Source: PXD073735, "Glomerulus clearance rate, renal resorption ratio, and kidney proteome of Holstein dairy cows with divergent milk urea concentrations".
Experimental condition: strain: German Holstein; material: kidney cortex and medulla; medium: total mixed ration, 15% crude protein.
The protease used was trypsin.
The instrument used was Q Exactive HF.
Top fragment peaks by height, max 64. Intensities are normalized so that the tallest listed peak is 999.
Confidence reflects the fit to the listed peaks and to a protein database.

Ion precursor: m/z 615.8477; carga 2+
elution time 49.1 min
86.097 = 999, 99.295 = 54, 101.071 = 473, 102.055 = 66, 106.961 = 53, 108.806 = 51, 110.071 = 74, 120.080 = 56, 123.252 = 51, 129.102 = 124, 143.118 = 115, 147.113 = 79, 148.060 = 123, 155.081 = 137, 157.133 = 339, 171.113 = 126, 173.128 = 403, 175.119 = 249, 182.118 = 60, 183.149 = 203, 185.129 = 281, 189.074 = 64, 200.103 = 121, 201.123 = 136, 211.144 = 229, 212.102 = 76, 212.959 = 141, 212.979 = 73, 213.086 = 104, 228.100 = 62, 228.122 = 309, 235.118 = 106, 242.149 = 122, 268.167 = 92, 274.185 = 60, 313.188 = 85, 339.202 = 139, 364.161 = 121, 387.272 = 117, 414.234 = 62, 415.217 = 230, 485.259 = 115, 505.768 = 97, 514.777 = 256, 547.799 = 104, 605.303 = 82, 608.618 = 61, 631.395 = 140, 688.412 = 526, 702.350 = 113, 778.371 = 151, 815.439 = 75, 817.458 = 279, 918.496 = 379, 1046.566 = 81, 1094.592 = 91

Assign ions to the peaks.
86.097 immonium L/I | 101.071 immonium Q | 102.055 immonium E | 120.080 immonium F | 155.081 internal GP | 157.133 a2 | 175.119 y1 | 185.129 b2 | 200.103 internal AQ | 274.185 y2 | 313.188 b3 | 387.272 y3 | 414.234 b4 | 514.777 y9-H2O^2+ | 631.395 y5 | 688.412 y6 | 817.458 y7 | 918.496 y8 | 1046.566 y9

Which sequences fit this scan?
LAQTEGPFLVR (99%)

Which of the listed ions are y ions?
y1, y2, y3, y5, y6, y7, y8 and y9.

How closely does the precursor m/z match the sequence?
Theory gives m/z 615.8457; the error is then +3.3 ppm.

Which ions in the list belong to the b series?
b2, b3 and b4.

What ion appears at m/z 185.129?
The identity of the m/z 185.129 peak is b2: the first 2 residues (LA), charge 1+.